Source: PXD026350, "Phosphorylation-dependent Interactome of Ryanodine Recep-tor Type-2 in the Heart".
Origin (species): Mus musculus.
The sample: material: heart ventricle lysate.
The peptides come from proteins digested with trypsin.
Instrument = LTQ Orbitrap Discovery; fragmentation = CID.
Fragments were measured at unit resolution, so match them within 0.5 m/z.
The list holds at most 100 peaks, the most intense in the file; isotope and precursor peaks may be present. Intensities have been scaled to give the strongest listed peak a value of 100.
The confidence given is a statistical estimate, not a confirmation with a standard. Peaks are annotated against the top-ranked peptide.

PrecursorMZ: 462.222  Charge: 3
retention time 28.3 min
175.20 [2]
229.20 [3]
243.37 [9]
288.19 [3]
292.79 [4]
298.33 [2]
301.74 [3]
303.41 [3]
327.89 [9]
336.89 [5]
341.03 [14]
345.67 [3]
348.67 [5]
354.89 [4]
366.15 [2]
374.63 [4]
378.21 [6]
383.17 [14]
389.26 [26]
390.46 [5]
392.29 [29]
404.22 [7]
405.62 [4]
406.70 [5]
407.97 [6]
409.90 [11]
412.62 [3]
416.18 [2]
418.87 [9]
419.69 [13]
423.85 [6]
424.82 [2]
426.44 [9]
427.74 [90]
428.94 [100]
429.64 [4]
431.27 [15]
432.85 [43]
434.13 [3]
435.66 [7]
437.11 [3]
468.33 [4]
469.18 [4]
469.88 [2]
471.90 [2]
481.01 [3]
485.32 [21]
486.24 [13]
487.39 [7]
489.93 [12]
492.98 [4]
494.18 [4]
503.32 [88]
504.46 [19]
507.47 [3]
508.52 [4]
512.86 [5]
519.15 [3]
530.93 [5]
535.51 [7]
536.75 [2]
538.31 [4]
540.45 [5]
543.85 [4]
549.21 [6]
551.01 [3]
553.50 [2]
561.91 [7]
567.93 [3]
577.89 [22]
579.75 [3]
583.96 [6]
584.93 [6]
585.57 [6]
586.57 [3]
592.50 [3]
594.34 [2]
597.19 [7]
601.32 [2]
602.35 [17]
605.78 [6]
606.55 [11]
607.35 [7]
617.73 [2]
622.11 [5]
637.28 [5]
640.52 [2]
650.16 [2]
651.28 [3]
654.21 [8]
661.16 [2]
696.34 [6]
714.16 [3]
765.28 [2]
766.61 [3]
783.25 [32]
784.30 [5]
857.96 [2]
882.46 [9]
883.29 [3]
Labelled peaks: no ion series assigned
Candidates, best first: not identified
Precursor neutral mass: 1383.644 Da